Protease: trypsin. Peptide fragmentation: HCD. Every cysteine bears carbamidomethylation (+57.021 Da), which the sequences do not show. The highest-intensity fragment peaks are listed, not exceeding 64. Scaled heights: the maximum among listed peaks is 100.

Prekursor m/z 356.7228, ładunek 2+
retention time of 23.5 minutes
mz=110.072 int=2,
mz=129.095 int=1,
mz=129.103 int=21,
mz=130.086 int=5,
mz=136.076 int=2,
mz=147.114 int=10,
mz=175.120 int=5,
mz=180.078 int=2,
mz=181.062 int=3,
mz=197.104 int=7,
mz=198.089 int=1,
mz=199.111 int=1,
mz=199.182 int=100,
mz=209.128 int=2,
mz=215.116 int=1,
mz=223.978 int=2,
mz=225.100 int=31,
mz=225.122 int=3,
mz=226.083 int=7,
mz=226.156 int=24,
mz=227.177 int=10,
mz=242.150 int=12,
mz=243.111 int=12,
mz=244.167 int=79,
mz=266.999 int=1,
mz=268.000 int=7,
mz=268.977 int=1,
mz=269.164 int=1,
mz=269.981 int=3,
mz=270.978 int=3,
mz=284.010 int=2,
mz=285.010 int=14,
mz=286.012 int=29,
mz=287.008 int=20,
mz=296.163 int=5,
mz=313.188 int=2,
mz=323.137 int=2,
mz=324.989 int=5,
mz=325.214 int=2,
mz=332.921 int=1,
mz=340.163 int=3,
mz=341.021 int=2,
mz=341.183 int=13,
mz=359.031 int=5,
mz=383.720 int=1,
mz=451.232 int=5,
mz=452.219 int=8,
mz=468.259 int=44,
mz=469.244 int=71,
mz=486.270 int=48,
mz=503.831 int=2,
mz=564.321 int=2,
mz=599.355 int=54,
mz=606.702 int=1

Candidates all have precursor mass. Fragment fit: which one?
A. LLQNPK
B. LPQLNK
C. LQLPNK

Candidate A, LLQNPK.

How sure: 90%
Explained peaks: 199.182 a2 | 244.167 y2 | 469.244 y4-17 | 599.355 y5 | 486.270 y4 | 468.259 y4-18 | 226.156 y2-18 | 129.103 y1-18 | 341.183 y3-17 | 242.150 internal-LQ | 243.111 internal-QN | 227.177 b2 | 147.114 y1 | 130.086 y1-17 | 340.163 internal-QNP | 215.116 internal-QN-28